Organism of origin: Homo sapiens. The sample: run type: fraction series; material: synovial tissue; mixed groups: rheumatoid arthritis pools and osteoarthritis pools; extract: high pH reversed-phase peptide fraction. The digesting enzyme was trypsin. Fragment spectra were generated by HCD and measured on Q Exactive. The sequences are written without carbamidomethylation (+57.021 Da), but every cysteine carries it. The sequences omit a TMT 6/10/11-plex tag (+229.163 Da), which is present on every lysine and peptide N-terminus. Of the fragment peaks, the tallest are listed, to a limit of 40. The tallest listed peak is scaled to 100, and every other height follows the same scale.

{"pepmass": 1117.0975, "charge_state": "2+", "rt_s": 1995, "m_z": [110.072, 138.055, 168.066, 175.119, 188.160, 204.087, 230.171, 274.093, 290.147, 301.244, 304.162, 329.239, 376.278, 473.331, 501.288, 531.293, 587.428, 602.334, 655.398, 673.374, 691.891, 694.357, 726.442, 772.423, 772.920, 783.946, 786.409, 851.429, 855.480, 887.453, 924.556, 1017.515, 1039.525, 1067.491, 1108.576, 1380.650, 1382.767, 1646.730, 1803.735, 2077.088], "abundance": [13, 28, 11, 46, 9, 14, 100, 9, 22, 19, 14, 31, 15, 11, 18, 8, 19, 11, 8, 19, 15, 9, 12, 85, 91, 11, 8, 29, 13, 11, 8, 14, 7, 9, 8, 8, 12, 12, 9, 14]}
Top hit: KHEAIETDIAAYEER (99%)
Modifications: only the fixed ones
Molecular formula: C92[13C]8H159N23[15N]2O32
Explained intensity: 36%
Bond coverage: 8 of 14
Source protein: Spectrin beta chain, non-erythrocytic 1 (SPTBN1, Q01082)
Order not shown by the fragments: H2-E3, I5-E6, T7-D8, I9-A10, A11-E13
Peak assignments:
y1: 175.12
y2: 304.16
y7: 851.43
y9: 1067.49
y12: 1380.65
b1: 587.43
b4: 924.56
b8: 1382.77
b8^2+: 691.89
b10^2+: 783.95
prec-17^2+: 1108.58
immonium H: 110.07
cleaved tag: 230.17